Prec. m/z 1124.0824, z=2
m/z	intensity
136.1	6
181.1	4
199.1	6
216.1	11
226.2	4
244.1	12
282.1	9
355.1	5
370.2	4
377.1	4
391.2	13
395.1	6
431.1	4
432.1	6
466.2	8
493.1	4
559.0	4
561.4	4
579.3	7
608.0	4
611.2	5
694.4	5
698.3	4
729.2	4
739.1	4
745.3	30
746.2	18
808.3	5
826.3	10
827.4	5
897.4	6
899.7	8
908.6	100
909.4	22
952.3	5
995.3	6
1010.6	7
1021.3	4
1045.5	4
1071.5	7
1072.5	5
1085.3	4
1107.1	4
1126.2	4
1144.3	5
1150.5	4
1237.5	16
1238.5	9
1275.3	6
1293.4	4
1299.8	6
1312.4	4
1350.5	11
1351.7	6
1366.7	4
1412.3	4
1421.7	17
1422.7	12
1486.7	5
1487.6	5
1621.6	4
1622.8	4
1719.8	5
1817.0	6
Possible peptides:
* SQTDPPSIAISELYPSGIFPK, 0.99
Mods: none; Mass error: +1.4 ppm; Intensity explained: 60%; Backbone bonds with an ion: 11 of 20; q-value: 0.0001; Residues the ladder does not order: S1-Q2, T3-D4, P5-I8, L13-Y14, P15-S16, G17-I18, P20-K21
Marked peaks: {"244.1": "y2+", "391.2": "y3+", "561.4": "y5+", "745.3": "y7+", "1021.3": "y9+", "1150.5": "y10+", "1237.5": "y11+", "1350.5": "y12+", "1421.7": "y13+", "216.1": "b2+", "432.1": "b4+", "826.3": "b8+", "897.4": "b9+", "1010.6": "b10+", "226.2": "y2-H2O+", "199.1": "b2-NH3+", "608.0": "b6-H2O+", "808.3": "b8-H2O+", "908.6": "y8+ or y17++", "136.1": "Y immonium", "746.2": "y7+ isotope", "827.4": "b8+ isotope", "1238.5": "y11+ isotope", "1422.7": "y13+ isotope"}

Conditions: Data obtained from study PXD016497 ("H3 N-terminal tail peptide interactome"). Source species: Xenopus laevis. The proteins had been digested by trypsin. Setup: Orbitrap Fusion, HCD. Fragment m/z values are accurate only to about 0.5.